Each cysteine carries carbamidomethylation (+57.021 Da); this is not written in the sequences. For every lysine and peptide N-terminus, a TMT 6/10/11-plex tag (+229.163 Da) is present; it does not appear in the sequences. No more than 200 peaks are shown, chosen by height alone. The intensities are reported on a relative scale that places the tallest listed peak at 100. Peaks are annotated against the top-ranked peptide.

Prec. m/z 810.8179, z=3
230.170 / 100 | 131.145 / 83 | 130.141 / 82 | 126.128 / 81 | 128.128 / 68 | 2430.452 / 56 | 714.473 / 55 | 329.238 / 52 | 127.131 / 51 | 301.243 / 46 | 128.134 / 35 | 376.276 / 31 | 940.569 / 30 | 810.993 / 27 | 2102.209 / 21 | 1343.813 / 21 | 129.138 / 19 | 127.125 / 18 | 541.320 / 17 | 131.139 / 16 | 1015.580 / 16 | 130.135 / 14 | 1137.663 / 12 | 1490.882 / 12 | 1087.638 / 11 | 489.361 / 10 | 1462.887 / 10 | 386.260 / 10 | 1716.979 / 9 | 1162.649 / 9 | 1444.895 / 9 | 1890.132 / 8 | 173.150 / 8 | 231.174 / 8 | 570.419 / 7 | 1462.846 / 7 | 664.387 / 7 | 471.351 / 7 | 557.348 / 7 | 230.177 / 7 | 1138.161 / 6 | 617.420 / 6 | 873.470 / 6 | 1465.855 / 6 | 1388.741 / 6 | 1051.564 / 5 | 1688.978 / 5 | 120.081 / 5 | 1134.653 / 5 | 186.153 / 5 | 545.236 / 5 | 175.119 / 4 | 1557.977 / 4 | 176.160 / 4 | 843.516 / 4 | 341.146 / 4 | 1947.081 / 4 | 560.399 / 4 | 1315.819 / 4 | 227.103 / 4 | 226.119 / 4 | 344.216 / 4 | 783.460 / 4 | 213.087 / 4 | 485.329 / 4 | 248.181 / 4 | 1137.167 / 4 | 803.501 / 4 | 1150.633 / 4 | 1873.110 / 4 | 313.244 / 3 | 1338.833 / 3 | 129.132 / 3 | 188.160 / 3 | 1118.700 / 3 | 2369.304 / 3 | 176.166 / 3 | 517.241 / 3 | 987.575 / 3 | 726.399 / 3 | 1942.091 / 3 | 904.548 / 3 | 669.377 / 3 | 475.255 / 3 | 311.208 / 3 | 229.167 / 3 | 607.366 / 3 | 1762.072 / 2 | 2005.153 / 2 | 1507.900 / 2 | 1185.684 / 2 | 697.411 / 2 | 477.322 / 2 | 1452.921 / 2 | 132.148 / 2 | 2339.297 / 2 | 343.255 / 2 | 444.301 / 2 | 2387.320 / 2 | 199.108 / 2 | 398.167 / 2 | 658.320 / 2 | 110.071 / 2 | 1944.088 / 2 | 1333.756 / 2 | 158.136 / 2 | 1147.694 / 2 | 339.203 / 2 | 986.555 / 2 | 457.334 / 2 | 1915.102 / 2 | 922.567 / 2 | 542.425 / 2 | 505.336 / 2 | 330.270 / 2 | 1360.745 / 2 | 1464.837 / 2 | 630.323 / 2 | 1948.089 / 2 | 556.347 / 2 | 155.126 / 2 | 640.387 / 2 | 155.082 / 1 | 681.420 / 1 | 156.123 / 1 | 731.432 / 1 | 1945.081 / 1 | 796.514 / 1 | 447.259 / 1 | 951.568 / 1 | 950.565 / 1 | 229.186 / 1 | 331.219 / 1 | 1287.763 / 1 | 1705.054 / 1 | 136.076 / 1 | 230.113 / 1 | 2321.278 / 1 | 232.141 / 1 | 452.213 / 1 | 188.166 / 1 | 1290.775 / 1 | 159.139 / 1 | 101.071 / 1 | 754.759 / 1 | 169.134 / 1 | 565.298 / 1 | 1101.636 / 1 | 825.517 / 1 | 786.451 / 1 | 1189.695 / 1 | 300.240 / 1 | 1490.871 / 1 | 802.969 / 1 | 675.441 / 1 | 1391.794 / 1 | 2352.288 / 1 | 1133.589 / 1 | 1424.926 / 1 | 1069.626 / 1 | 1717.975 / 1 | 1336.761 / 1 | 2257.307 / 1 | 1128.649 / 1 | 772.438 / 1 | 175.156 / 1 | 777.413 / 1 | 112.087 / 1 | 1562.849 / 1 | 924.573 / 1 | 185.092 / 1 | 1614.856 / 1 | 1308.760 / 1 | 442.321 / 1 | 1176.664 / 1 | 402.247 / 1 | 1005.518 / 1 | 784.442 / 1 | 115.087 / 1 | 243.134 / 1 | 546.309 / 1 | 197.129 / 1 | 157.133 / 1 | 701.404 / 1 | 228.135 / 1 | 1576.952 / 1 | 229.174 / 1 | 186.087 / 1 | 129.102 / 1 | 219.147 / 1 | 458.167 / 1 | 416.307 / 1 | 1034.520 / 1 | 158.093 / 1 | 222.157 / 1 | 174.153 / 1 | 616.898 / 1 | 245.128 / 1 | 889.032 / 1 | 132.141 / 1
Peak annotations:
m/z 376.276: y1
m/z 489.361: y2
m/z 560.399: y3
m/z 617.420: y4
m/z 714.473: y5
m/z 843.516: y6
m/z 940.569: y7
m/z 1087.638: y8
m/z 1444.895: y9
m/z 1557.977: y10
m/z 1705.054: y11
m/z 1762.072: y12
m/z 1890.132: y13
m/z 2005.153: y14
m/z 2102.209: y15
m/z 701.404: y15+++
m/z 329.238: b1
m/z 541.320: b3
m/z 669.377: b4
m/z 726.399: b5
m/z 873.470: b6
m/z 986.555: b7
m/z 1343.813: b8
m/z 1490.882: b9
m/z 1716.979: b11
m/z 1942.091: b14
m/z 471.351: y2-H2O
m/z 922.567: y7-H2O
m/z 1069.626: y8-H2O
m/z 1873.110: y13-NH3
m/z 301.243: a1
m/z 1315.819: a8
m/z 1462.887: a9
m/z 1688.978: a11
m/z 2430.452: prec
m/z 155.082: internal PG
m/z 158.093: internal QG-CO
m/z 185.092: internal PD-CO
m/z 186.087: internal QG
m/z 199.108: internal PE-CO
m/z 213.087: internal PD
m/z 226.119: internal PGA
m/z 227.103: internal PE
m/z 245.128: internal FP
m/z 339.203: internal PGAI
m/z 341.146: internal PDQ
m/z 398.167: internal PDQG
m/z 452.213: internal PEPGA
m/z 505.336: internal KF
m/z 545.236: internal PDQGF
m/z 565.298: internal PEPGAI
m/z 658.320: internal PDQGFI
m/z 675.441: internal GFIK
m/z 731.432: internal KFPE
m/z 101.071: imm(Q)
m/z 120.081: imm(F)
m/z 230.170: cleaved tag
m/z 126.128: reporter ion
m/z 127.125: reporter ion
m/z 127.131: reporter ion
m/z 128.128: reporter ion
m/z 128.134: reporter ion
m/z 129.132: reporter ion
m/z 129.138: reporter ion
m/z 130.135: reporter ion
m/z 130.141: reporter ion
m/z 131.139: reporter ion
m/z 131.145: reporter ion
m/z 132.141: reporter ion isotope
m/z 132.148: reporter ion isotope
m/z 231.174: cleaved tag isotope
m/z 1717.975: b11 isotope
Rank 1: VPDQGFIKFPEPGAIK
Match probability: 99%
Not ruled out: n/a
Elemental formula: C107[13C]12H187N22[15N]3O28; Monoisotopic mass: 2429.4291 Da; Error: +1.1 ppm; Backbone bonds with an ion: 15 of 15; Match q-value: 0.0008; Organism: Homo sapiens; Order not shown by the fragments: none

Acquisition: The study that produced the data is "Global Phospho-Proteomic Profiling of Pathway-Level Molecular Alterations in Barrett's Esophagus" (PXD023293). Organism: Homo sapiens. Sample conditions: material: esophageal biopsy; multiplexed: Barrett's esophagus, paired adjacent normal and non-Barrett's control biopsies. Digestion was done with trypsin. Instrument used: Q Exactive HF-X. Charge deconvolution was applied to those fragments whose charge was readable.